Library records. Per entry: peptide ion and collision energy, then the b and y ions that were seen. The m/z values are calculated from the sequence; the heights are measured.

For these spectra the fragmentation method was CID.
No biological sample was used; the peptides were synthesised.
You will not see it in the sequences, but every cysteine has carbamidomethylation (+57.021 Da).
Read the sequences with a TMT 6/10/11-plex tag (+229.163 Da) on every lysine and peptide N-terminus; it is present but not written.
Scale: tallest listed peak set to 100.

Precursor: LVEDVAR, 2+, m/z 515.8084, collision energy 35
175.119=13 [y1]
230.629=7 [y4++]
246.156=1 [y2]
343.254=9 [b1]
345.224=81 [y3]
442.323=7 [b2]
460.251=12 [y4]
571.365=12 [b3]
589.294=5 [y5]
686.392=100 [b4]
688.362=11 [y6]
785.461=14 [b5]
856.498=18 [b6]

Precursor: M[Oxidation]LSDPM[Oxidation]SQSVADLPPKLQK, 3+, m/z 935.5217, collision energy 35
376.276=7 [y1]
377.206=4 [b1]
487.842=5 [y4++]
490.290=4 [b2]
504.334=5 [y2]
536.368=7 [y5++]
577.322=5 [b3]
584.895=63 [y6++]
617.418=5 [y3]
641.437=100 [y7++]
692.349=51 [b4]
698.950=7 [y8++]
734.469=9 [y9++]
784.003=5 [y10++]
789.401=4 [b5]
827.519=7 [y11++]
891.548=9 [y12++]
974.676=4 [y4]
1023.469=4 [b7]
1057.108=65 [y15++]
1071.729=16 [y5]
1094.573=2 [b16++]
1114.622=2 [y16++]
1151.527=9 [b8]
1158.138=4 [y17++]
1168.782=82 [y6]
1215.145=4 [b18++]
1238.559=2 [b9]
1281.866=11 [y7]
1396.893=9 [y8]
1467.930=7 [y9]
1523.692=11 [b12]
1636.776=5 [b13]

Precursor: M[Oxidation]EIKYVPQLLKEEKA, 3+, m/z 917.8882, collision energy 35
377.206=4 [b1]
447.313=23 [y2]
488.799=4 [b4++]
506.248=5 [b2]
531.832=11 [y5++]
570.330=21 [b5++]
576.355=23 [y3]
588.374=98 [y6++]
619.332=36 [b3]
644.916=20 [y7++]
668.391=5 [b7++]
705.398=27 [y4]
708.945=4 [y8++]
732.420=11 [b8++]
757.471=100 [y9++]
788.962=14 [b9++]
807.006=23 [y10++]
845.504=43 [b10++]
888.537=46 [y11++]
976.590=4 [b4]
1024.133=21 [b11++]
1062.656=29 [y5]
1067.166=18 [y12++]
1088.655=25 [b12++]
1123.708=32 [y13++]
1139.653=11 [b5]
1153.176=27 [b13++]
1175.740=39 [y6]
1188.229=18 [y14++]
1238.722=23 [b6]
1288.824=21 [y7]
1416.883=4 [y8]
1513.935=68 [y9]
1613.004=5 [y10]
1690.001=2 [b10]
1776.067=2 [y11]

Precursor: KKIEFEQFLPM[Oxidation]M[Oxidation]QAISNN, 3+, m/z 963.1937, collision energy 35
334.136=2 [y3]
447.220=1 [y4]
593.910=3 [b4++]
731.965=3 [b6++]
793.351=19 [y7]
795.995=11 [b7++]
869.529=26 [b8++]
926.071=100 [b9++]
974.597=3 [b10++]
1037.439=22 [y9]
1048.115=10 [b11++]
1121.633=6 [b12++]
1150.523=3 [y10]
1151.076=1 [y17++]
1185.662=10 [b13++]
1186.813=3 [b4]
1221.181=21 [b14++]
1277.723=36 [b15++]
1321.239=5 [b16++]
1851.135=2 [b9]

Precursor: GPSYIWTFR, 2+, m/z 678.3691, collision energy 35
287.192=19 [b1]
305.161=12 [y4++]
322.187=5 [y2]
384.244=1 [b2]
423.235=6 [y3]
443.235=3 [y6++]
471.276=9 [b3]
535.277=1 [y8++]
609.314=16 [y4]
634.340=61 [b4]
722.398=13 [y5]
747.424=100 [b5]
885.462=9 [y6]
933.503=46 [b6]
972.494=5 [y7]
1034.551=35 [b7]
1069.547=43 [y8]
1181.619=19 [b8]

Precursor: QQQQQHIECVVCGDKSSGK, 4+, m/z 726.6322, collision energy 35
358.229=3 [b1]
376.276=3 [y1]
433.297=4 [y2]
482.813=49 [y5++]
486.287=5 [b2]
504.265=59 [b6++]
520.329=3 [y3]
540.327=4 [y6++]
552.293=3 [y11+++]
560.807=37 [b7++]
568.837=16 [y7++]
607.361=7 [y4]
614.346=7 [b3]
625.328=38 [b8++]
648.853=38 [y8++]
678.689=17 [y14+++]
698.387=29 [y9++]
705.343=52 [b9++]
721.375=2 [y15+++]
742.405=11 [b4]
747.921=9 [y10++]
754.878=16 [b10++]
766.389=7 [b15+++]
795.400=6 [b16+++]
804.412=17 [b11++]
806.747=2 [y17+++]
824.411=3 [b17+++]
827.936=22 [y11++]
843.418=5 [b18+++]
849.433=1 [y18+++]
870.463=26 [b5]
884.427=10 [b12++]
892.458=100 [y12++]
949.000=35 [y13++]
964.619=3 [y5]
970.451=20 [b14++]
1007.522=4 [b6]
1017.529=10 [y14++]
1081.559=1 [y15++]
1120.606=1 [b7]
1296.698=3 [y8]

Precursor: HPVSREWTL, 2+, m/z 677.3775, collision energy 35
367.229=35 [b1]
403.745=3 [b5++]
468.267=6 [b6++]
548.271=2 [y4]
561.306=9 [b7++]
563.350=6 [b3]
611.830=8 [b8++]
650.382=2 [b4]
704.373=1 [y5]
791.405=4 [y6]
890.473=3 [y7]
935.526=1 [b6]
987.526=100 [y8]
1121.605=1 [b7]

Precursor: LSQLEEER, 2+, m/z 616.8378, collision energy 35
175.119=5 [y1]
304.162=60 [y2]
343.254=14 [b1]
402.198=1 [y6++]
430.286=6 [b2]
433.204=24 [y3]
558.345=17 [b3]
562.247=3 [y4]
671.429=20 [b4]
675.331=5 [y5]
800.472=57 [b5]
803.389=4 [y6]
890.421=34 [y7]
929.514=100 [b6]
1058.557=37 [b7]

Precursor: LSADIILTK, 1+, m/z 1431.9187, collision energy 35
430.286=4 [b2]
477.323=18 [y2]
501.323=6 [b3]
590.407=31 [y3]
616.350=100 [b4]
703.492=17 [y4]
729.434=53 [b5]
816.576=35 [y5]
842.518=60 [b6]
931.603=7 [y6]
955.603=39 [b7]
1002.640=4 [y7]
1056.650=15 [b8]
1089.672=11 [y8]

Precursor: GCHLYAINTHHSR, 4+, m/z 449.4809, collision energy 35
175.119=8 [y1]
262.151=8 [y2]
268.638=4 [y4++]
292.644=50 [b3++]
349.186=25 [b4++]
376.183=12 [y6++]
399.210=29 [y3]
404.548=8 [y10+++]
430.718=29 [b5++]
432.725=25 [y7++]
466.237=17 [b6++]
468.244=25 [y8++]
503.577=8 [y12+++]
511.924=4 [b11+++]
522.779=25 [b7++]
536.269=8 [y4]
540.935=25 [b12+++]
549.776=100 [y9++]
579.800=12 [b8++]
584.281=46 [b3]
606.318=33 [y10++]
630.324=4 [b9++]
637.316=4 [y5]
751.359=8 [y6]